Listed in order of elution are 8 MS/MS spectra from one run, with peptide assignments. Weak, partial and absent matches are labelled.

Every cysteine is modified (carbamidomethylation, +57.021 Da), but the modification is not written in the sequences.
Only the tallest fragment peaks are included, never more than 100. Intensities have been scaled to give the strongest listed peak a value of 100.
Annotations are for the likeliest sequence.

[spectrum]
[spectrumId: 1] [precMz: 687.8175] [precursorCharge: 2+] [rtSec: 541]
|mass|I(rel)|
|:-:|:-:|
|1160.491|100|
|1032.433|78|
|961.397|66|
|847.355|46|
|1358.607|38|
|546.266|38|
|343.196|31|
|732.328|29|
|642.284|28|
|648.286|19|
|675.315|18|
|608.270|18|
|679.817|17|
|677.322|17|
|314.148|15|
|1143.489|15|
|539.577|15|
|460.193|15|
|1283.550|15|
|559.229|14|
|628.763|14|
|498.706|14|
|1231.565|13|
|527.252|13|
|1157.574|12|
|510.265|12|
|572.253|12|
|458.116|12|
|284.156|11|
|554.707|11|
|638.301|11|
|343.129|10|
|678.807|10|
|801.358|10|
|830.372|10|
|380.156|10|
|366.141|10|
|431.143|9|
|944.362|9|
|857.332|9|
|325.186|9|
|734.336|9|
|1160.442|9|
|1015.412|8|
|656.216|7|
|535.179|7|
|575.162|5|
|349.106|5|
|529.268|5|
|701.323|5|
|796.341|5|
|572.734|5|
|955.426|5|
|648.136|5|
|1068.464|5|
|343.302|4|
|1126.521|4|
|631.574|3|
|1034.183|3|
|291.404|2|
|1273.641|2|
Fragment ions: no assignments
Suggested sequence: unidentified

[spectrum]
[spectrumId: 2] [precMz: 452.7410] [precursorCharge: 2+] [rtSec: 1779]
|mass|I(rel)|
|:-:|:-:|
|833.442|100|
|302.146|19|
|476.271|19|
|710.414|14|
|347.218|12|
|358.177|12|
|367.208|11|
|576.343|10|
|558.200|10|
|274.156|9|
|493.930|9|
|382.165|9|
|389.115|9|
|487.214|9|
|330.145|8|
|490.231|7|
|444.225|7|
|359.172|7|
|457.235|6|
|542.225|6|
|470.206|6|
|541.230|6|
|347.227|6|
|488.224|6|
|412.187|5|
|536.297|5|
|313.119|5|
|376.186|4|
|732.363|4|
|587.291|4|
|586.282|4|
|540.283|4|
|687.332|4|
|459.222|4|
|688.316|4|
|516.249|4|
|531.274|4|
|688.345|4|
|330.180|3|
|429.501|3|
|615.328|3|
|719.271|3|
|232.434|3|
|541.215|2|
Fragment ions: no assignments
Suggested sequence: no peptide assigned

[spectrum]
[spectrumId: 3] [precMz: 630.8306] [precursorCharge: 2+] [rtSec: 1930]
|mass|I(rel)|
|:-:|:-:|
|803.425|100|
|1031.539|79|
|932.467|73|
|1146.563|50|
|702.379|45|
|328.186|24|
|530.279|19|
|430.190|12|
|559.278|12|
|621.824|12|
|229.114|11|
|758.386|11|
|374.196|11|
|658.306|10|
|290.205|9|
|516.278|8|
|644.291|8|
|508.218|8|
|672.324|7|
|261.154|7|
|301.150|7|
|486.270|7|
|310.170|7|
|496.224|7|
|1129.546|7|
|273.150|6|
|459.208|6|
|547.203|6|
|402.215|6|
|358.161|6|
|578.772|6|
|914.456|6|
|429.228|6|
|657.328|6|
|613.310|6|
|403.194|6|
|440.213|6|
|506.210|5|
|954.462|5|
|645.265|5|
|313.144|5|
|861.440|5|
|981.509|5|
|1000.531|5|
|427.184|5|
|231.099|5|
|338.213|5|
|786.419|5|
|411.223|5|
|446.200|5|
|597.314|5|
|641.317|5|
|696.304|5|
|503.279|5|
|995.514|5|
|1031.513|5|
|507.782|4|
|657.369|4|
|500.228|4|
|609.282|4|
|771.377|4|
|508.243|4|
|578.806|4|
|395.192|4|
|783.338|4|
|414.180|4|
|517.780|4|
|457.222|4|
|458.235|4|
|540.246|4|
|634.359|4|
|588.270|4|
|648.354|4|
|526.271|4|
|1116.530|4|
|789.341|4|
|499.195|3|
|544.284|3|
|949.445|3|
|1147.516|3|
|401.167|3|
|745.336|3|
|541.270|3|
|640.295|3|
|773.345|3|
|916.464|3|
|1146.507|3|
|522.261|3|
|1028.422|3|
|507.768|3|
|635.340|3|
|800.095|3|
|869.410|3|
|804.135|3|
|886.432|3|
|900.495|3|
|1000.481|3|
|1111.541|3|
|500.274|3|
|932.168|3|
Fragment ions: no assignments
Suggested sequence: no peptide assigned
Part of the spectrum fits: IDVETAQEINK, charge 2, m/z 630.33; its peaks: y2 261.154, b3 328.186, y4 503.279, y6 702.379, y7 803.425, y8 932.467, y9 1031.539, y10 1146.563

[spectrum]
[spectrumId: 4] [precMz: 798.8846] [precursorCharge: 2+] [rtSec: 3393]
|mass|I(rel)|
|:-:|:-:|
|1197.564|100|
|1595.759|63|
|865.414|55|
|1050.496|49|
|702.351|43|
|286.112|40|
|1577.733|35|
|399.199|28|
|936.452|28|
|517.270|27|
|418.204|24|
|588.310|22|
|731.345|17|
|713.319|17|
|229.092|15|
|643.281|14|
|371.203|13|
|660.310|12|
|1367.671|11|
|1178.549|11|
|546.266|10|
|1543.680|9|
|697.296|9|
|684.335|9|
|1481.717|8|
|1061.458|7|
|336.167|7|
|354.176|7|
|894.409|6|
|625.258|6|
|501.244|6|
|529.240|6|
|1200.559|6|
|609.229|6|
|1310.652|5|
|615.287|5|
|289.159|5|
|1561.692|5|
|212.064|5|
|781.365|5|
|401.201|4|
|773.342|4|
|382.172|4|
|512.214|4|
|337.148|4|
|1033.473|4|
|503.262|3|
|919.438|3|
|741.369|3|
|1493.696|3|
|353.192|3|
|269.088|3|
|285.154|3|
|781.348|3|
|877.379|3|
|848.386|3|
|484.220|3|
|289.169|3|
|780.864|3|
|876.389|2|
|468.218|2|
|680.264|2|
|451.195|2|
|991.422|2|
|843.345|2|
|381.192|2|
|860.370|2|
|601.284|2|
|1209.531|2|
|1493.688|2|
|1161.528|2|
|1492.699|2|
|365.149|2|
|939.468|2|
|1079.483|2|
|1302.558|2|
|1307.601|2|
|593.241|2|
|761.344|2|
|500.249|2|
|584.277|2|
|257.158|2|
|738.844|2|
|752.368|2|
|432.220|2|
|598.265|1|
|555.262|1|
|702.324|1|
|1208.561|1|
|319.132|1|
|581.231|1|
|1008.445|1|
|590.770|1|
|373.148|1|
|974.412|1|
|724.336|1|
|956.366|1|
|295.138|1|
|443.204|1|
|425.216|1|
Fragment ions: no assignments
Suggested sequence: unassigned
Part of the spectrum fits: NNGIFNAYNAVENR, charge 2, m/z 798.38; its peaks: b2 229.092, y2 289.159, b4 399.199, y3 418.204, y4 517.270, b5 546.266, y5 588.310, b6 660.310, y6 702.351, b7 731.345, y7 865.414, b8 894.409, y8 936.452, y9 1050.496, y10 1197.564, b12 1307.601, y11 1310.652, y12 1367.671, y13 1481.717

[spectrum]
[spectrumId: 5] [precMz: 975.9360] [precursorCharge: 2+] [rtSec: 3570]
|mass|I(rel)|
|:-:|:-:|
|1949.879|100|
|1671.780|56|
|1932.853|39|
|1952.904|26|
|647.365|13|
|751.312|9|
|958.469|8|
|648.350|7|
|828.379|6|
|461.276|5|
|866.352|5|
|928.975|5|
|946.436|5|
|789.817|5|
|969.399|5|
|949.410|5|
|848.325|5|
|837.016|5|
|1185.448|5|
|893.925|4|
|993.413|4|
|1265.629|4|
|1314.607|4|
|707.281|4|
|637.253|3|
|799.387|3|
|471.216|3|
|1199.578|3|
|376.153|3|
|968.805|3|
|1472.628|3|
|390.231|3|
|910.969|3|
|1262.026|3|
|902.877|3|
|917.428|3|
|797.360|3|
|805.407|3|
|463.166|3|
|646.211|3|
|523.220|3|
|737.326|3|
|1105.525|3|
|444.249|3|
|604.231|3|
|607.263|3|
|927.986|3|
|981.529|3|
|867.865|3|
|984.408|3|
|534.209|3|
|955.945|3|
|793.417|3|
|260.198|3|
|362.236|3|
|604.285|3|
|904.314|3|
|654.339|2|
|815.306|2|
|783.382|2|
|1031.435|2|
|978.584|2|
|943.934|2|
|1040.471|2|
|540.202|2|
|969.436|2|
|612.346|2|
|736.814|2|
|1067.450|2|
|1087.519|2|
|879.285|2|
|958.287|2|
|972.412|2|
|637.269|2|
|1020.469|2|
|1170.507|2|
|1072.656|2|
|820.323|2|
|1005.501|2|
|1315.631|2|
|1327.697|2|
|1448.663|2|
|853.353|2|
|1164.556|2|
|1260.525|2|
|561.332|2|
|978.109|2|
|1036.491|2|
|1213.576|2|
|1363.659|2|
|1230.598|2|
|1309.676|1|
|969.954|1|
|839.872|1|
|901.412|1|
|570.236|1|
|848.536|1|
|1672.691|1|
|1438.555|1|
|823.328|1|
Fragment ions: no assignments
Suggested sequence: none found

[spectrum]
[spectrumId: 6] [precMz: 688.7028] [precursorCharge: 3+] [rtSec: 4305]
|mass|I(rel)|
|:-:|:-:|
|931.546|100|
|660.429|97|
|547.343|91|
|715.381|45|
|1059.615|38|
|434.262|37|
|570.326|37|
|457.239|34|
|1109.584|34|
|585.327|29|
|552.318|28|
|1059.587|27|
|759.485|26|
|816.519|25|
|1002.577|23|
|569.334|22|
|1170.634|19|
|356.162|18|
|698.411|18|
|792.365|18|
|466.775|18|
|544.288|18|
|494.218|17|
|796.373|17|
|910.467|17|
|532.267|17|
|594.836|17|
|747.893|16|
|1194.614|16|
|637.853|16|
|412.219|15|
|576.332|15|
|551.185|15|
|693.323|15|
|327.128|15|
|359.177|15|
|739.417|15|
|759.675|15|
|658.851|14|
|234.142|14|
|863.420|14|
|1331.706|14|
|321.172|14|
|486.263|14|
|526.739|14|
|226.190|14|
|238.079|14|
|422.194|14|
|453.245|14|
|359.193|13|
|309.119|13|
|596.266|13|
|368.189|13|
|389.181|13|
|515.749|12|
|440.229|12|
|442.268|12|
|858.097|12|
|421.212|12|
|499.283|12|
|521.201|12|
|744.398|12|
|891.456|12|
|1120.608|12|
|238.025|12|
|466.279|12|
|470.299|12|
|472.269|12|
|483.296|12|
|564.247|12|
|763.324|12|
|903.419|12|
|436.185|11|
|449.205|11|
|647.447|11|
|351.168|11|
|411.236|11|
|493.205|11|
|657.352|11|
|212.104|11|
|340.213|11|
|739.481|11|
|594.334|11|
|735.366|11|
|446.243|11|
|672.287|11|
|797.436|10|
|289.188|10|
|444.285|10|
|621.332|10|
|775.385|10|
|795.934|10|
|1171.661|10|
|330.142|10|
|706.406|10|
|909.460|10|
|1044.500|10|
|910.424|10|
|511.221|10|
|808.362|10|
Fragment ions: no assignments
Suggested sequence: no confident match
Part of the spectrum fits: GAAASVLYGSQGANGVILLSSK, charge 3, m/z 688.37; its peaks: y4 434.262, b6 457.239, y5 547.343, b7 570.326, y6 660.429, y8 816.519

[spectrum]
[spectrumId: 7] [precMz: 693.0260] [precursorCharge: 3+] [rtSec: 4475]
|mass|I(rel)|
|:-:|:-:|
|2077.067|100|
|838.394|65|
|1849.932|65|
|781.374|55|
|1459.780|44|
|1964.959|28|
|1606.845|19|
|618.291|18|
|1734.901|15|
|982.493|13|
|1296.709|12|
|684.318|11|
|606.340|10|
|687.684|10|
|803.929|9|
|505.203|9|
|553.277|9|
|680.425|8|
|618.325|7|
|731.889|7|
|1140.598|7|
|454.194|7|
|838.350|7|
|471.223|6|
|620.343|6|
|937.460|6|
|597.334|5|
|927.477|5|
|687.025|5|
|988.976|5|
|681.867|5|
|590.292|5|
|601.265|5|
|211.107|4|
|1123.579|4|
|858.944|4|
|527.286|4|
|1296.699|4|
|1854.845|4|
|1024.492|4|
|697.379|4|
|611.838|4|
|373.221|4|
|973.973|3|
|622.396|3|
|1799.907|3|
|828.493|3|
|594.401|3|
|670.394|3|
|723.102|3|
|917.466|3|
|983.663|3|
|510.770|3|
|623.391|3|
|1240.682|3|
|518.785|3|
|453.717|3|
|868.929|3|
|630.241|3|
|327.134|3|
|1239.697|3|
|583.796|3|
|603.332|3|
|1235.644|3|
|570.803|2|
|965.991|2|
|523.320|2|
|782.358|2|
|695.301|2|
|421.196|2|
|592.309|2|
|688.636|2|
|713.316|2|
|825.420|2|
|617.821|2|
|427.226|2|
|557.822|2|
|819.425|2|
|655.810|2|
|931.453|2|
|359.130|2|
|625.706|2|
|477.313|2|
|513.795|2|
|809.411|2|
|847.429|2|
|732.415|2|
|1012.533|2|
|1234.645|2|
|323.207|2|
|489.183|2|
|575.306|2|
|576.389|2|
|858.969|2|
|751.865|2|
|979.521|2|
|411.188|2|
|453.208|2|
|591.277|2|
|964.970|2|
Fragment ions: no assignments
Suggested sequence: not identified

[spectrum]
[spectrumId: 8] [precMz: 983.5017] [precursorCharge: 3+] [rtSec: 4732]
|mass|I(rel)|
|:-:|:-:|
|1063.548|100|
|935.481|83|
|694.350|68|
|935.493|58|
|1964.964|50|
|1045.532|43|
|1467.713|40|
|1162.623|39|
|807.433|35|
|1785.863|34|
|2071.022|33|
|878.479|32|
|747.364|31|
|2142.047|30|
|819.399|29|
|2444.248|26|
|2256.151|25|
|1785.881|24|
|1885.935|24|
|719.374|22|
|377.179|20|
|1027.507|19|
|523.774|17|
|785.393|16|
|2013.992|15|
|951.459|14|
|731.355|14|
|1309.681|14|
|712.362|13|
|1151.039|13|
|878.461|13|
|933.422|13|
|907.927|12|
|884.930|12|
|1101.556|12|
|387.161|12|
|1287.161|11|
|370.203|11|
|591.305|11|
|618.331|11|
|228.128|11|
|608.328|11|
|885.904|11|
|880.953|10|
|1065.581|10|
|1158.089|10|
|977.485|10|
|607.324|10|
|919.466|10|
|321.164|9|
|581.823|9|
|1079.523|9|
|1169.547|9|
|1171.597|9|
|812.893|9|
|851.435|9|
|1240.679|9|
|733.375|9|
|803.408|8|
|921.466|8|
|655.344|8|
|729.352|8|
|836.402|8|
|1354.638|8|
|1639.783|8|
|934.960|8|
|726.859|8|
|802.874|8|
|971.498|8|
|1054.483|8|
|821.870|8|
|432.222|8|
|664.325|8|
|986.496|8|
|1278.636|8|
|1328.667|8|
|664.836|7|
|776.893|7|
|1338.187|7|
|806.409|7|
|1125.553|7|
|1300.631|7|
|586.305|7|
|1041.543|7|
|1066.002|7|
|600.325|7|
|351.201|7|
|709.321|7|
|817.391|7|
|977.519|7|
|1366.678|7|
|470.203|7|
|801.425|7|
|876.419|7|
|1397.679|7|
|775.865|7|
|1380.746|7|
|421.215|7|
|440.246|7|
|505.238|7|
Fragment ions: no assignments
Suggested sequence: none found

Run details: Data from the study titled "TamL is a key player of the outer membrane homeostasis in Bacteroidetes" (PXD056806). Source species: Flavobacterium johnsoniae. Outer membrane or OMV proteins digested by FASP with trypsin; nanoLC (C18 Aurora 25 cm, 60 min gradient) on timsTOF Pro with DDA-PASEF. Digestion enzyme: trypsin. The spectra were recorded on timsTOF Pro.